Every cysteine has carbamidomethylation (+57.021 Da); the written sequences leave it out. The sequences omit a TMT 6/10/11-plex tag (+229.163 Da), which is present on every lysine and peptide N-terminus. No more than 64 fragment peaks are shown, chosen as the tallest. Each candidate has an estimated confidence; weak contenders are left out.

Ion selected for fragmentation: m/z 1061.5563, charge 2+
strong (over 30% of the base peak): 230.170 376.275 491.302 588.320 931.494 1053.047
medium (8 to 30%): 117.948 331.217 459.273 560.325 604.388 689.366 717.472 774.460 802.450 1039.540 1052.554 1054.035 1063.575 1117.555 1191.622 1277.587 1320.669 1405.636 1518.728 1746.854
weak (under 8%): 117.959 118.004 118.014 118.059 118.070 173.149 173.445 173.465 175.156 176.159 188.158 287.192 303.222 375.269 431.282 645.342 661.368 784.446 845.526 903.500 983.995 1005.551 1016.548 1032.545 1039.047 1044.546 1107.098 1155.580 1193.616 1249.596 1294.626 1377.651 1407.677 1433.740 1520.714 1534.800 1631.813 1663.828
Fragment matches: 376.275 (y1 +K) | 491.302 (y2 +D) | 604.388 (y3 +I) | 717.472 (y4 +L) | 845.526 (y5 +Q) | 1005.551 (y6 +C) | 1191.622 (y8 +EG) | 1320.669 (y9 +E) | 1433.740 (y10 +L) | 1534.800 (y11 +T) | 1663.828 (y12 +E) | 331.217 (b1 +T) | 459.273 (b2 +Q) | 588.320 (b3 +E) | 689.366 (b4 +T) | 802.450 (b5 +L) | 931.494 (b6 +E) | 1117.555 (b8 +EG) | 1277.587 (b9 +C) | 1405.636 (b10 +Q) | 1518.728 (b11 +L) | 1631.813 (b12 +I) | 1746.854 (b13 +D) | 784.446 (b5-H2O) | 303.222 (a1) | 431.282 (a2) | 560.325 (a3) | 661.368 (a4) | 774.460 (a5) | 903.500 (a6) | 1249.596 (a9) | 1377.651 (a10) | 1052.554 (parent-H2O++) | 1053.047 (parent-NH3++) | 230.170 (intact tag)
Peptide candidates:
#1 TQETLEEGCQLIDK (99%)
PTMs: only the fixed ones; Molecular formula: C84[13C]8H154N20[15N]2O32S; Calculated monoisotopic mass: 2121.1029 Da; Precursor mass error: -2.3 ppm; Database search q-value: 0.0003; Order not shown by the fragments: E7-G8

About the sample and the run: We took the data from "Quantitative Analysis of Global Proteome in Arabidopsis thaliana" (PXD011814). Sample origin: Arabidopsis thaliana. Quantitative proteomics of Arabidopsis thaliana seedlings comparing the gr1 mutant with wild type. Samples were TMT 6-plex labelled, pooled and fractionated by high pH reverse-phase HPLC, so each run is one fraction of the mixed sample. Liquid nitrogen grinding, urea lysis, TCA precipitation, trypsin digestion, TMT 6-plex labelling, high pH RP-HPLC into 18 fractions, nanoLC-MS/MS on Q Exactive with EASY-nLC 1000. The enzyme used for digestion was trypsin. Fragmentation: HCD; instrument: Q Exactive.